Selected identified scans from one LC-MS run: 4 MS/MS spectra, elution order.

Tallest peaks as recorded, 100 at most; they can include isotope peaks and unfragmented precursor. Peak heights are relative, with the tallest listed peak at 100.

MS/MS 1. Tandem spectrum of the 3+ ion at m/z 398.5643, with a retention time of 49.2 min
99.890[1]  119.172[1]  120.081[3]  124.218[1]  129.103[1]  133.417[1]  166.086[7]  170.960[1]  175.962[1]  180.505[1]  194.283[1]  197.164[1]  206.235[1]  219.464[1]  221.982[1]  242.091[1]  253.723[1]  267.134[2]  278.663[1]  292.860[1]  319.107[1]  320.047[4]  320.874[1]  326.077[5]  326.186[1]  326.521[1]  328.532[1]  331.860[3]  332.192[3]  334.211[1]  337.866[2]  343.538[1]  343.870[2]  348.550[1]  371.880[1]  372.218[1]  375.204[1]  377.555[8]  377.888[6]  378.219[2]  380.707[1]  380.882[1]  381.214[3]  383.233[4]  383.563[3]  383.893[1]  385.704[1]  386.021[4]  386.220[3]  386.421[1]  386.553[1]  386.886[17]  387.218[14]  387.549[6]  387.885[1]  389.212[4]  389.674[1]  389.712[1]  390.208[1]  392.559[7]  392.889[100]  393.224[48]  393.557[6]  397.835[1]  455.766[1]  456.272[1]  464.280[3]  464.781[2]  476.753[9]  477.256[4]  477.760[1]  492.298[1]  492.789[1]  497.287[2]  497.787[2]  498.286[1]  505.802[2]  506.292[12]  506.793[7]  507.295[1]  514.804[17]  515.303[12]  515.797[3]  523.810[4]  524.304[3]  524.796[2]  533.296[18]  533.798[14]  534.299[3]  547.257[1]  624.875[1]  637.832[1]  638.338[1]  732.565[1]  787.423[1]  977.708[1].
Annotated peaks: 120.08 Imm-F | 166.09 y1+ | 267.13 y2+ | 375.20 y6-NH3++ | 392.56 prec-H2O+++ | 392.89 prec-NH3+++ | 393.22 prec-NH3+++ M+1 | 393.56 prec-NH3+++ M+2 | 455.77 b7-NH3++ | 464.28 b7++ | 464.78 b7++ M+1 | 476.75 y7++ | 477.26 y7++ M+1 | 477.76 y7++ M+2 | 505.80 b8-H2O++ | 506.29 b8-NH3++ | 506.79 b8-NH3++ M+1 | 507.30 b8-NH3++ M+2 | 514.80 b8++ | 515.30 b8++ M+1 | 533.30 y8++ | 533.80 y8++ M+1 | 534.30 y8++ M+2
Ranked matches:
- KLWKRSQTF [very high]
Chemical formula: C56H88N16O13; Matched intensity: 65%; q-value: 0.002; Order taken from the database: W3-Q7

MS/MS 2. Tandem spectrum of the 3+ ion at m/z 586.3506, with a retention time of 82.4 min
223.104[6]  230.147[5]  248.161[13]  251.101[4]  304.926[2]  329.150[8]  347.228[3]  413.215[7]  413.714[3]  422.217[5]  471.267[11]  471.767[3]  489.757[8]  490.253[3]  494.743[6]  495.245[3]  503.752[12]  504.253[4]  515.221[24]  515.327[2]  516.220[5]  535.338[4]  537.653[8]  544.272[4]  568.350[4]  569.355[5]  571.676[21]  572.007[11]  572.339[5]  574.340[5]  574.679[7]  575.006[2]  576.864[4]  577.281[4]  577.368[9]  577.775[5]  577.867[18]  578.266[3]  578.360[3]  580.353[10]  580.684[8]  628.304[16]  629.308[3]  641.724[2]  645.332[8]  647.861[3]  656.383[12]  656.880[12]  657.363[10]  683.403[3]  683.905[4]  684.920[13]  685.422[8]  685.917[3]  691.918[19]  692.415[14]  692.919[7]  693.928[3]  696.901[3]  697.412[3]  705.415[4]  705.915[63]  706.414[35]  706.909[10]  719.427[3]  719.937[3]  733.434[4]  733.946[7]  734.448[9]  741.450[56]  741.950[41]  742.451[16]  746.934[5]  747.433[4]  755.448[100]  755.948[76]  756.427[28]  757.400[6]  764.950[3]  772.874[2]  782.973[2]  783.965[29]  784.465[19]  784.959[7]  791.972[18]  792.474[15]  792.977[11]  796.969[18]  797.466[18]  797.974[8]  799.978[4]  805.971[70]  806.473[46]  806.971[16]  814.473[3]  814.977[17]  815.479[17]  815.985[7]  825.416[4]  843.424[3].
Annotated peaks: 230.15 y2-H2O+ | 248.16 y2+ | 347.23 y3+ | 471.27 b9++ | 471.77 b9++ M+1 | 515.33 y10++ | 580.35 prec-H2O+++ | 580.68 prec-H2O+++ M+1 | 647.86 b13-NH3++ | 656.38 b13++ | 656.88 b13++ M+1 | 684.92 y13-NH3++ | 685.42 y13-NH3++ M+1 | 696.90 b14-H2O++ | 697.41 b14-NH3++ | 705.92 b14++ | 706.41 b14++ M+1 | 706.91 b14++ M+2 | 734.45 y14-NH3++ | 746.93 b15-NH3++ | 747.43 b15-NH3++ M+1 | 755.45 b15++ | 755.95 b15++ M+1 | 796.97 b16-H2O++ | 797.47 b16-H2O++ M+1 | 797.97 b16-H2O++ M+2 | 799.98 y15++ | 805.97 b16++ | 806.47 b16++ M+1 | 806.97 b16++ M+2
Ranked matches:
- TGNVSIRGRILSGVVTK [very high]
Chemical formula: C75H137N25O23; Matched intensity: 48%; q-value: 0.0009; Order taken from the database: T1-G2, N3-R7, G8-R9, I10-G13

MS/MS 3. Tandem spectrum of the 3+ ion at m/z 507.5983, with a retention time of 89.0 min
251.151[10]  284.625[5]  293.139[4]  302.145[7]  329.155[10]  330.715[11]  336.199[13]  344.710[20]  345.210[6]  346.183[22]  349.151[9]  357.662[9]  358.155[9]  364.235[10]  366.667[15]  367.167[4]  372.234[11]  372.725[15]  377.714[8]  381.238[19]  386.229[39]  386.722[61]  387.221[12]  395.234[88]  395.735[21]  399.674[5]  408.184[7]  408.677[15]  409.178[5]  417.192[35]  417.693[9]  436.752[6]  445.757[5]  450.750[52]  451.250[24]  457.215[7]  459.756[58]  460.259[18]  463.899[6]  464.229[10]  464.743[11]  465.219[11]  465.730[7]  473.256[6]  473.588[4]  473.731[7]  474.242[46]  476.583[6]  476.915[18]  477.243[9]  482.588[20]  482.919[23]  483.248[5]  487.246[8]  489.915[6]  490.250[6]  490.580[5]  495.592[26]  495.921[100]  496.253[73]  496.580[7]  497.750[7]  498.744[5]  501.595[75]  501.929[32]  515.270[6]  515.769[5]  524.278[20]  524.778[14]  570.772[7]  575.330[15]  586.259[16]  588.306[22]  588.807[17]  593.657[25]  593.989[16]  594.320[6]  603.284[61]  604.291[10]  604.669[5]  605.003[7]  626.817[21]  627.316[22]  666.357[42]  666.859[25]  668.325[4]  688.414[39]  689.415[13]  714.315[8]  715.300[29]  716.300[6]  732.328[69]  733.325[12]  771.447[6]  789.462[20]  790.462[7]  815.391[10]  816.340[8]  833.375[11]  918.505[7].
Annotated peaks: 251.15 b2+ | 293.14 y5-H2O++ | 302.15 y5++ | 329.16 y3-NH3+ | 336.20 b6-NH3++ | 344.71 b6++ | 345.21 b6++ M+1 | 346.18 y3+ | 357.66 y6-H2O++ | 358.16 y6-NH3++ | 364.24 b3+ | 366.67 y6++ | 367.17 y6++ M+1 | 386.23 b7-H2O++ | 386.72 b7-NH3++ | 387.22 b7-NH3++ M+1 | 395.23 b7++ | 395.74 b7++ M+1 | 408.18 y7-H2O++ | 408.68 y7-NH3++ | 409.18 y7-NH3++ M+1 | 417.19 y7++ | 417.69 y7++ M+1 | 450.75 b8-H2O++ | 451.25 b8-H2O++ M+1 | 457.22 y4-NH3+ | 459.76 b8++ | 460.26 b8++ M+1 | 465.22 y8-NH3++ | 473.73 y8++ | 474.24 y4+ | 501.60 prec-H2O+++ | 501.93 prec-H2O+++ M+1 | 515.27 b9-H2O++ | 515.77 b9-H2O++ M+1 | 524.28 b9++ | 524.78 b9++ M+1 | 570.77 y10-NH3++ | 575.33 b5+ | 586.26 y5-NH3+ | 588.31 b10++ | 588.81 b10++ M+1 | 603.28 y5+ | 604.29 y5+ M+1 | 626.82 y11-H2O++ | 627.32 y11-NH3++ | 666.36 b11++ | 666.86 b11++ M+1 | 688.41 b6+ | 689.42 b6+ M+1 | 714.32 y6-H2O+ | 715.30 y6-NH3+ | 716.30 y6-NH3+ M+1 | 732.33 y6+ | 733.33 y6+ M+1 | 771.45 b7-H2O+ | 789.46 b7+ | 790.46 b7+ M+1 | 833.38 y7+ | 918.51 b8+
Ranked matches:
- LHLPNLTEEQRNG [very high]
Chemical formula: C64H105N21O22; Matched intensity: 70%; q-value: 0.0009; Order taken from the database: L1-H2, P4-N5, N12-G13

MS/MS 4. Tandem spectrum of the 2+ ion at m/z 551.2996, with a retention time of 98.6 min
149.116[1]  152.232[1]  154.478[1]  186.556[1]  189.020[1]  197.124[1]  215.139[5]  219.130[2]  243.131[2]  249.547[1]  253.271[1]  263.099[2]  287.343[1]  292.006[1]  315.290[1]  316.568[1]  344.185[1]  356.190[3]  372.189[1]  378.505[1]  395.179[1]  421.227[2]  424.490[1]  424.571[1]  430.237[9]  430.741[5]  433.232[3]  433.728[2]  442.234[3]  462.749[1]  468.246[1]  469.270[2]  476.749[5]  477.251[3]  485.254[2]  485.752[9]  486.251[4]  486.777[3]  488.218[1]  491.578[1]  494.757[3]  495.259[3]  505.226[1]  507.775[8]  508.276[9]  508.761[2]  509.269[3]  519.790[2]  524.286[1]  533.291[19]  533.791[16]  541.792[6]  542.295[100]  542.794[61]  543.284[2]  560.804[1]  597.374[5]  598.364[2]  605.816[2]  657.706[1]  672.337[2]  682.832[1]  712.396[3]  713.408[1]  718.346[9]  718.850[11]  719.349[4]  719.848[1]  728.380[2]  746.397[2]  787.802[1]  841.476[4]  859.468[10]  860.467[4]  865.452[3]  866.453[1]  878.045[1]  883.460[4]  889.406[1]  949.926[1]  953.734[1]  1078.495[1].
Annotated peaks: 215.14 a2+ | 219.13 y2+ | 243.13 b2+ | 263.10 int(FD) | 356.19 y3+ | 372.19 b3-H2O+ | 421.23 y7-H2O++ | 430.24 y7++ | 430.74 y7++ M+1 | 433.23 b7-H2O++ | 442.23 b7++ | 469.27 y4+ | 476.75 b8-H2O++ | 477.25 b8-H2O++ M+1 | 485.75 b8++ | 486.25 b8++ M+1 | 486.78 y8++ | 505.23 b4+ | 542.30 prec-H2O++ | 542.79 prec-H2O++ M+1 | 597.37 y5+ | 712.40 y6+ | 728.38 b6-H2O+ | 746.40 b6+ | 859.47 y7+ | 860.47 y7+ M+1 | 865.45 b7-H2O+ | 866.45 b7-H2O+ M+1 | 883.46 b7+
Ranked matches:
- EIFDKIHSL [very high]
Chemical formula: C51H80N12O15; Matched intensity: 65%; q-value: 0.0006; Order taken from the database: none

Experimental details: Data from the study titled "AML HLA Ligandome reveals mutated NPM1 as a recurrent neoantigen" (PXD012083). Organism(s): Homo sapiens. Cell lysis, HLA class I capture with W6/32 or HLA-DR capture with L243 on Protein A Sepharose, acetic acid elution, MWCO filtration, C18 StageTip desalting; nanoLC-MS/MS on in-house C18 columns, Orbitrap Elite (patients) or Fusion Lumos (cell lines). The sample: material: peripheral blood mononuclear cells; clinical group: acute myeloid leukemia; extract: HLA-bound peptides (immunoprecipitation). Sample preparation did not include digestion with a protease. MS2 fragmentation method: CID.